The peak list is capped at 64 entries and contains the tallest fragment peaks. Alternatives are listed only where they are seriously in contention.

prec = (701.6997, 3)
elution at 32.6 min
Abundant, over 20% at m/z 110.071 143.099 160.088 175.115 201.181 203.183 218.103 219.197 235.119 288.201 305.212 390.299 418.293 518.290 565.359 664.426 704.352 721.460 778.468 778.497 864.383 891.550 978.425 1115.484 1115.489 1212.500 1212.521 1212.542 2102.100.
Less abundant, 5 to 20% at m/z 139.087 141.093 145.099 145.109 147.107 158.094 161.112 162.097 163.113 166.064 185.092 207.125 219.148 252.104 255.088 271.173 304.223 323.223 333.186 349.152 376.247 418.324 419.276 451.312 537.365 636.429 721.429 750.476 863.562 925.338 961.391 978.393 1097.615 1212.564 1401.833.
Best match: (+304.21)-IFVGGIPHNC(+57.02)GETELR
Reliability: 99%
Mods: an iTRAQ 8-plex tag on the N-terminus and carbamidomethylation on C10
Calculated mass: 2102.0886 Da
Mass error: -5.4 ppm
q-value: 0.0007
From protein: DAZ-associated protein 1 (Dazap1, Q9JII5)
Organism: Mus musculus
Observed mass: 2102.077 Da
Identified fragments:
175.12 → y(1)
288.20 → y(2)
518.29 → y(4)
704.35 → y(6)
864.38 → y(7)
978.43 → y(8)
1115.49 → y(9)
1212.54 → y(10)
418.29 → b(1)
565.36 → b(2)
664.43 → b(3)
721.46 → b(4)
778.47 → b(5)
891.55 → b(6)
158.09 → y(1)-NH3
271.17 → y(2)-NH3
961.39 → y(8)-NH3
390.30 → a(1)
537.37 → a(2)
636.43 → a(3)
750.48 → a(5)
863.56 → a(6)
235.12 → internal-PH
110.07 → H immonium
305.21 → cleaved tag

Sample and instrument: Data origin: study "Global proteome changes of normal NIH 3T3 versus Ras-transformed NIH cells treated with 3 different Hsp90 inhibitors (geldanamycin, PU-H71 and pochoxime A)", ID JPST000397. Source species: Mus musculus. Sample details: material: cultured fibroblast cells; time: 24 h treatment; medium: DMEM with 10% fetal bovine serum; mixed in run: normal NIH-3T3 and Ras-transformed NIH-3T3 cells treated with vehicle (DMSO), geldanamycin, PU-H71 or pochoxime A. Peptides were produced with trypsin as the protease. Spectrometer: TripleTOF 5600.